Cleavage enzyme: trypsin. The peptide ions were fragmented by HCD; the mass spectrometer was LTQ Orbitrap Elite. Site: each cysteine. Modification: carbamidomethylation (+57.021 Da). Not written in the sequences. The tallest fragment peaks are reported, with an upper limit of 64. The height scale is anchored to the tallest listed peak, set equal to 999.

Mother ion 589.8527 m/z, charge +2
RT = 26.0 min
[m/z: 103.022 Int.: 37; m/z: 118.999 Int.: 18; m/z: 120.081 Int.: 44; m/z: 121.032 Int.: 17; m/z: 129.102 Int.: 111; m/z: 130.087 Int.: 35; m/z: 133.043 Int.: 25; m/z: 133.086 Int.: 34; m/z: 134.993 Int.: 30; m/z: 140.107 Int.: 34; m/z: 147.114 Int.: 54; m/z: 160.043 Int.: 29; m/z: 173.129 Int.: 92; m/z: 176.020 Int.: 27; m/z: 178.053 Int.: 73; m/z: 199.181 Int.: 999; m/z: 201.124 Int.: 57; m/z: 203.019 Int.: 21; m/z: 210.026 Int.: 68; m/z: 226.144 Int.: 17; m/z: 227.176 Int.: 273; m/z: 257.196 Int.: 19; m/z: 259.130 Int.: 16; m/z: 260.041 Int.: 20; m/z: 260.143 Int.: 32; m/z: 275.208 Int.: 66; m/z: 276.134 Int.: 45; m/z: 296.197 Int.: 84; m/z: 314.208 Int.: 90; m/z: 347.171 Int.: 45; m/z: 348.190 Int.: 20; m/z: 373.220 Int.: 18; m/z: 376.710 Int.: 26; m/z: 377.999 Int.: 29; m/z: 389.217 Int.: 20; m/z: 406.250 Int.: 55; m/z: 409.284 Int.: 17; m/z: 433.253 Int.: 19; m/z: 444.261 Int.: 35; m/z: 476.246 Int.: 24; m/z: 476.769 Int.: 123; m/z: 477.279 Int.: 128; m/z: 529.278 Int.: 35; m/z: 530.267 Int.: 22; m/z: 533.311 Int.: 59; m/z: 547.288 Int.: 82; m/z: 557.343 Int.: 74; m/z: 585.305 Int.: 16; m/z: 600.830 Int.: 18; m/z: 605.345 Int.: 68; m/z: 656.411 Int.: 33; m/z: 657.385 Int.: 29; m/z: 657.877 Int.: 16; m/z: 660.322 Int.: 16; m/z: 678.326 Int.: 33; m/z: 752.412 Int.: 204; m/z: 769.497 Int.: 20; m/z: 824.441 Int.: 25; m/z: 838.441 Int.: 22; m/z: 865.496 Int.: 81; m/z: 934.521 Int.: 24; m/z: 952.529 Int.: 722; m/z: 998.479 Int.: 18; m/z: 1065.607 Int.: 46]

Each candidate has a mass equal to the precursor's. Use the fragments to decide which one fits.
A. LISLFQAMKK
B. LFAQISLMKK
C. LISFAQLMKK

A
Matching b and y ions: 14 for A, 5 for B and 11 for C.

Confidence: 99%
Fragment assignments: y1 = 147.114, y2 = 275.208, y3 = 406.250, y5 = 605.345, y6 = 752.412, y6 2+ = 376.710, y7 = 865.496, y7 2+ = 433.253, y8 = 952.529, y8 2+ = 476.769, y9 = 1065.607, y9 2+ = 533.311, b2 = 227.176, b3 = 314.208, y1-H2O = 129.102, y1-NH3 = 130.087, y2-H2O = 257.196, y8-H2O = 934.521, b3-H2O = 296.197, b4-H2O = 409.284, a2 = 199.181, int IS-CO = 173.129, int IS = 201.124, int MK = 260.143, int FQ = 276.134, int FQA = 347.171, int SLF = 348.190, int LFQ = 389.217, imm. F = 120.081